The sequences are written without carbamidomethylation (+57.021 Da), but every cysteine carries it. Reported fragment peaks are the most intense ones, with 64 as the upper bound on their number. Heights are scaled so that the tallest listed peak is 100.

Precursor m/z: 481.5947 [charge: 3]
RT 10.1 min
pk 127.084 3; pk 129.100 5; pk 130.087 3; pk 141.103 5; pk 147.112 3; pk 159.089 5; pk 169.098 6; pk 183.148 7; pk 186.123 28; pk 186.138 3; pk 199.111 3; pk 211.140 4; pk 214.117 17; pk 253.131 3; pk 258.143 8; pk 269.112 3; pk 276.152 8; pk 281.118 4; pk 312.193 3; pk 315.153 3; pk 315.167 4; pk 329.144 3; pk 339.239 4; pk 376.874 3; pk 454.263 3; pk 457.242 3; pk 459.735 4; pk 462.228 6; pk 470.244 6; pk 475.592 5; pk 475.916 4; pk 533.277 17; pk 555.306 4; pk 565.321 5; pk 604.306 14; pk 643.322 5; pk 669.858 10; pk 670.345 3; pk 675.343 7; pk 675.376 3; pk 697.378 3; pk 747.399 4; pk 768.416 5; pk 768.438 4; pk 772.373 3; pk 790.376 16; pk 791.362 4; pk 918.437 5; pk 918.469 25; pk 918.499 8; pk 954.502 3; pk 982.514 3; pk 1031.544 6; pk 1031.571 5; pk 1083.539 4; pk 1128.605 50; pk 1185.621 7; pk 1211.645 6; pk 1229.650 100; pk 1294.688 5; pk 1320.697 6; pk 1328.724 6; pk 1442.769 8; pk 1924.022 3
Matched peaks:
147.112 y1
276.152 y2
462.228 y3
533.277 y4
604.306 y5
675.343 y6
790.376 y7
918.469 y8
459.735 y8^2
1031.544 y9
1128.605 y10
376.874 y10^3
1229.650 y11
1328.724 y12
214.117 b2
315.167 b3
768.416 b7
129.100 y1-H2O
130.087 y1-NH3
258.143 y2-H2O
772.373 y7-H2O
1211.645 y11-H2O
186.123 a2
475.592 prec-H2O^3
475.916 prec-NH3^3
312.193 internal TPI
329.144 internal DAAA
339.239 internal PIK
454.263 internal PIKD
159.089 imm(W)
Best candidate: NVTPIKDAAAWEK - very strong
Formula: C65H103N17O20 | Backbone bonds with an ion: 12 of 12 | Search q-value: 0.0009 | Measured neutral mass: 1441.762 Da | Residues whose order the peaks leave open: none

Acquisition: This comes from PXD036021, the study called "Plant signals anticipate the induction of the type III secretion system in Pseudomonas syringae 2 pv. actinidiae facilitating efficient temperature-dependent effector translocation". The material is from Pseudomonas syringae. Culture supernatants concentrated (3 kDa), acetone precipitated, solubilized in urea/thiourea/CHAPS, trypsin digested; micro-LC C18, TripleTOF 5600+, DDA and DIA (SWATH) label-free. Enzyme: trypsin. Data were collected on TripleTOF 5600.